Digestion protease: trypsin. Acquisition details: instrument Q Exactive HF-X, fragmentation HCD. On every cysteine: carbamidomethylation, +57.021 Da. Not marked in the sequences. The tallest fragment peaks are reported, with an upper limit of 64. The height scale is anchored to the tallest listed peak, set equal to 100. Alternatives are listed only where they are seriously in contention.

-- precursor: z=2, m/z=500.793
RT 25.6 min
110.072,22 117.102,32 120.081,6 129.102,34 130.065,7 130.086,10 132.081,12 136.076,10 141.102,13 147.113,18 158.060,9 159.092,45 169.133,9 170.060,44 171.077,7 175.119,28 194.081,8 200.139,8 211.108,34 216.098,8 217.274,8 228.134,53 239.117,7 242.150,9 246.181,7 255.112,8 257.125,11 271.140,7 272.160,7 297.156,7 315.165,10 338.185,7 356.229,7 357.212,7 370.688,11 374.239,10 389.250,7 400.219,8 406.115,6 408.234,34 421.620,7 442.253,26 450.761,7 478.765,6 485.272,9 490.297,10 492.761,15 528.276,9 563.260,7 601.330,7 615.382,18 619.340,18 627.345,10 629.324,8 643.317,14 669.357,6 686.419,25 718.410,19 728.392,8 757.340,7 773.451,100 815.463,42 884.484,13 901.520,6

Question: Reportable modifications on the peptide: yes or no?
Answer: No, none.

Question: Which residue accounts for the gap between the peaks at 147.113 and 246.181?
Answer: Observed difference: 99.068. Matching residue: valine (V). Residue mass: 99.068.

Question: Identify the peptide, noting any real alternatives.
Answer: VQSALQQVK - 99%

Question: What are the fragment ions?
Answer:
y7: 773.451
b2: 228.134
b2-NH3: 211.108
y1-H2O: 129.102
y8-H2O²⁺: 442.253
y6: 686.419
y1: 147.113
y5: 615.382
y8-NH3: 884.484
y3: 374.239
y1-NH3: 130.086
b3: 315.165
b6: 627.345
y4-NH3: 485.272
QSAL internal: 400.219
a2: 200.139
SAL internal: 272.160
y3-H2O: 356.229
y3-NH3: 357.212
b3-H2O: 297.156
y2: 246.181